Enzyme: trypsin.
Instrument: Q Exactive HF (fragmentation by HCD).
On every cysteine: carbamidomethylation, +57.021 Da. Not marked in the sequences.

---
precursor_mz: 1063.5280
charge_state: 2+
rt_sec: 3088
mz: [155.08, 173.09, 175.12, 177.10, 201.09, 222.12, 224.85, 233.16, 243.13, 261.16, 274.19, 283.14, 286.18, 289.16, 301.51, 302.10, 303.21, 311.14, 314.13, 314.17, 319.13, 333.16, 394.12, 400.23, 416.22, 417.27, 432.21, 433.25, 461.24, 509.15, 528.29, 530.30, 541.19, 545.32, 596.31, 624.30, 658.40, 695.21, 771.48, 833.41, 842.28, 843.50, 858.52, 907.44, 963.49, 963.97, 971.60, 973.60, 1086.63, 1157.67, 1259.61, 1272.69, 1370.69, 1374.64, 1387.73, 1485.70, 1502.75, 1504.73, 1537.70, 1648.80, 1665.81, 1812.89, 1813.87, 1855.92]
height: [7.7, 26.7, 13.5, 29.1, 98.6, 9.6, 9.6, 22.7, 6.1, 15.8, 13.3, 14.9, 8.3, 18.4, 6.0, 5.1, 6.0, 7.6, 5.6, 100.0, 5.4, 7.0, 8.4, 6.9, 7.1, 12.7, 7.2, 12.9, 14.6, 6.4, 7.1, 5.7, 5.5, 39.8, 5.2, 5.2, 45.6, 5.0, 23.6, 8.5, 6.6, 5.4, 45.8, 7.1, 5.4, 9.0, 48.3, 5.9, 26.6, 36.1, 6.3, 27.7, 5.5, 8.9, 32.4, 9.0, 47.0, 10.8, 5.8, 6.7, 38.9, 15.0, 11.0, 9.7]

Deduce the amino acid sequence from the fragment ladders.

Precursor (2+) at m/z 1063.5280: neutral mass 2125.041 Da.

y-ion series, C-terminus onward, starting at 19.018 (water plus a proton):
y2 303.21: +284.19 = a gap (could be K + R, in either order)
y4 545.32: +242.11 = a gap (could be E + L/I, or N + Q, in either order)
y5 658.40: +113.08 = L/I
y6 771.48: +113.08 = L/I
y7 858.52: +87.04 = S
y8 971.60: +113.08 = L/I
y9 1086.63: +115.03 = D
y10 1157.67: +71.04 = A
y11 1272.69: +115.02 = D
y12 1387.73: +115.04 = D
y13 1502.75: +115.02 = D
y14 1665.81: +163.06 = Y
y15 1812.89: +147.08 = F
Subtract the last y ion from the whole peptide (MH+): 313.16 = a gap (residues unknown)

b series, read from the N-terminus, beginning at a proton (1.007):
b2 201.09: +200.08 = a gap (could be A + E, in either order)
b3 314.17: +113.08 = L/I
b4 461.24: +147.07 = F
b5 624.30: +163.06 = Y

These steps get as far as [200.08]LFYDDDADLSLL[242.11][284.19], leaving the gaps open. Any L could be I.

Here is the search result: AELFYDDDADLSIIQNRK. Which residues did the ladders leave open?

- AE: calculated 200.080, observed 200.08
- QN: calculated 242.102, observed 242.11
- RK: calculated 284.196, observed 284.19
The whole peptide comes to 2125.033 Da, against 2125.041 measured.

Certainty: almost certain, 99%
Matched peaks: 303.21 is y2, 545.32 is y4, 658.40 is y5, 771.48 is y6, 858.52 is y7, 971.60 is y8, 1086.63 is y9, 1157.67 is y10, 1272.69 is y11, 1387.73 is y12, 1502.75 is y13, 1665.81 is y14, 833.41 is y14^2, 1812.89 is y15, 963.49 is y16^2, 201.09 is b2, 314.17 is b3, 461.24 is b4, 624.30 is b5, 400.23 is y3-NH3, 528.29 is y4-NH3, 1370.69 is y12-NH3, 173.09 is a2, 286.18 is a3, 433.25 is a4, 596.31 is a5, 233.16 is internal LF-CO, 243.13 is internal EL, 261.16 is internal LF, 283.14 is internal FY-CO, 302.10 is internal DDA, 311.14 is internal FY, 394.12 is internal YDD, 509.15 is internal YDDD, 541.19 is internal FYDD